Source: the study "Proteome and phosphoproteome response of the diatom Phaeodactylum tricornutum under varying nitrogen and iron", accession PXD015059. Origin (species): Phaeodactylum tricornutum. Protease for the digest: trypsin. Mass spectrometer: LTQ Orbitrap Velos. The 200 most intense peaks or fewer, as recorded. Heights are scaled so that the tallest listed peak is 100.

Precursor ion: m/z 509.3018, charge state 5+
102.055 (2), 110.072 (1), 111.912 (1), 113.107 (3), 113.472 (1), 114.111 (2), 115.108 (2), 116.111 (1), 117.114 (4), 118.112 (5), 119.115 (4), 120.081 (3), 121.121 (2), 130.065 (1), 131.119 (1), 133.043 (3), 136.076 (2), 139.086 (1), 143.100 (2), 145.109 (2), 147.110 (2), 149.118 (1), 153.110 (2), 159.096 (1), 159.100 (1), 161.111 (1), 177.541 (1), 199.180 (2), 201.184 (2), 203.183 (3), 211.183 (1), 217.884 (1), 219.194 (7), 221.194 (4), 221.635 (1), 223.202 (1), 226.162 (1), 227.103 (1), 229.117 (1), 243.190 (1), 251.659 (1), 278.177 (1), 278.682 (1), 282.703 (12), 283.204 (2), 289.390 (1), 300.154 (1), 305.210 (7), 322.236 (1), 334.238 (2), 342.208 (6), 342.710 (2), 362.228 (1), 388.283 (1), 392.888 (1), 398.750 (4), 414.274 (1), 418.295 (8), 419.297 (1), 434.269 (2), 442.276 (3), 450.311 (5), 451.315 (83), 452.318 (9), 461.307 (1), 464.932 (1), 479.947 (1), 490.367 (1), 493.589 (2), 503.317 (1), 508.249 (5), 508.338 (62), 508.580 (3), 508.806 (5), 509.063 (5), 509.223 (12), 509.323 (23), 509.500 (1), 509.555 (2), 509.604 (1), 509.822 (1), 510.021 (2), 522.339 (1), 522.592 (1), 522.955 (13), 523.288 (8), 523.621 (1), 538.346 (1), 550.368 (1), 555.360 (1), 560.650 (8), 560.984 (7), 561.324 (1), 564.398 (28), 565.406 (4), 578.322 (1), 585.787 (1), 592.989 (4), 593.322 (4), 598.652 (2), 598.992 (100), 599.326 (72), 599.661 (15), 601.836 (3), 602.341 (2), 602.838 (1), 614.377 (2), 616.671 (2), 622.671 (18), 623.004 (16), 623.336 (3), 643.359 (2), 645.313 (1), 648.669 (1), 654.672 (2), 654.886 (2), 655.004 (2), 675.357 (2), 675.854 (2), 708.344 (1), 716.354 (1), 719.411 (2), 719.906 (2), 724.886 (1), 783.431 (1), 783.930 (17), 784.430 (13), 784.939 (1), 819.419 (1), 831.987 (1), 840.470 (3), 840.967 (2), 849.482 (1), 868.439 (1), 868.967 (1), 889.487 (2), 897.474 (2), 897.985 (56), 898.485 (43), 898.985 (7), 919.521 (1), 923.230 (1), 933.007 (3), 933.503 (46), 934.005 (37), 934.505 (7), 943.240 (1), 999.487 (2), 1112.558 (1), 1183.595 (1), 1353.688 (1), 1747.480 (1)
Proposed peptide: (itraq8)-HLQLAIRGDEELDALIK(itraq8) (99%)
Formula: C99[13C]14H192N30[15N]2O33
Intensity explained: 73%
Bonds covered: 13 of 16
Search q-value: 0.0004
Protein match: Histone H2A (PTTT1_LOCUS25126, A0A8J9X5B1)
Position in protein: 92-108
Annotated peaks:
102.055	imm. E
110.072	imm. H
113.107	reporter ion
114.111	reporter ion
115.108	reporter ion
116.111	reporter ion
117.114	reporter ion
118.112	reporter ion
119.115	reporter ion
121.121	reporter ion
221.635	b1 2+
226.162	y1 2+
229.117	LD internal
278.177	b2 2+
282.703	y2 2+
283.204	y2 2+ iso1
300.154	LDA internal
305.210	cleaved tag
342.208	b3 2+
342.710	b3 2+ iso1
398.750	b4 2+
414.274	a1
434.269	b5 2+
442.276	b1
451.315	y1
452.318	y1 iso1
479.947	b10 3+
522.955	b11 3+
523.288	b11 3+ iso1
523.621	b11 3+ iso2
555.360	b2
560.650	b12 3+
560.984	b12 3+ iso1
564.398	y2
565.406	y2 iso1
598.992	b13 3+
599.326	b13 3+ iso1
599.661	b13 3+ iso2
622.671	b14 3+
623.004	b14 3+ iso1
623.336	b14 3+ iso2
654.886	b9 2+
719.411	b10 2+
719.906	b10 2+ iso1
783.930	b11 2+
784.430	b11 2+ iso1
840.470	b12 2+
840.967	b12 2+ iso1
889.487	b13-NH3 2+
897.985	b13 2+
898.485	b13 2+ iso1
898.985	b13 2+ iso2
933.503	b14 2+
934.005	b14 2+ iso1
934.505	b14 2+ iso2